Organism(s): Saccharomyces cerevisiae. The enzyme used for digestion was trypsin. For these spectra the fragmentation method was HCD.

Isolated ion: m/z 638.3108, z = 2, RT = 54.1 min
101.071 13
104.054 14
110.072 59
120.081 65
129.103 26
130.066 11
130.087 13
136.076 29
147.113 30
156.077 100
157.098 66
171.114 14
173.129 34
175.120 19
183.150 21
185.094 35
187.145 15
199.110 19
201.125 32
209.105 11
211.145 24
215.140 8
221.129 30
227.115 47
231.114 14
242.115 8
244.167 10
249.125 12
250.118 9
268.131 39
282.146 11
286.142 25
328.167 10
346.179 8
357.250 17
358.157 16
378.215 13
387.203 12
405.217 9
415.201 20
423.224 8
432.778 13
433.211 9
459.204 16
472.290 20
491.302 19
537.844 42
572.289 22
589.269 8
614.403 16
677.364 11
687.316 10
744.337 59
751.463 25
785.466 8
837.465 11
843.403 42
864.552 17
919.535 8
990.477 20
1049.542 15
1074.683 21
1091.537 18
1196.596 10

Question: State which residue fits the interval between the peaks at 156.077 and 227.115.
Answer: Spacing 71.038 -> alanine (A), residue mass 71.037.

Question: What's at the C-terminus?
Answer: Histidine, symbol H.

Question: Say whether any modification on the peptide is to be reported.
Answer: No, none.

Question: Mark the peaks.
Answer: 156.077 (y1), 227.115 (y2), 358.157 (y3), 459.204 (y4), 572.289 (y5), 687.316 (y6), 744.337 (y7), 843.403 (y8), 990.477 (y9), 1091.537 (y10), 185.094 (b2), 286.142 (b3), 433.211 (b4), 209.105 (y2-H2O), 268.131 (b3-H2O), 415.201 (b4-H2O), 157.098 (a2), 405.217 (a4), 171.114 (int(PT-CO)), 187.145 (int(LT-CO)), 199.110 (int(PT)), 215.140 (int(LT)), 221.129 (int(TF-CO)), 231.114 (int(TF-H2O)), 249.125 (int(TF)), 328.167 (int(PTF-H2O)), 346.179 (int(PTF)), 104.054 (imm M), 110.072 (imm H), 120.081 (imm F)

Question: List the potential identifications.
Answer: {"SPTFVGDLTMAH": "99%"}

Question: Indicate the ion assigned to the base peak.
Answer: The peak at m/z 156.077 is the ion y1, which here means the last residue (H), charge 1+.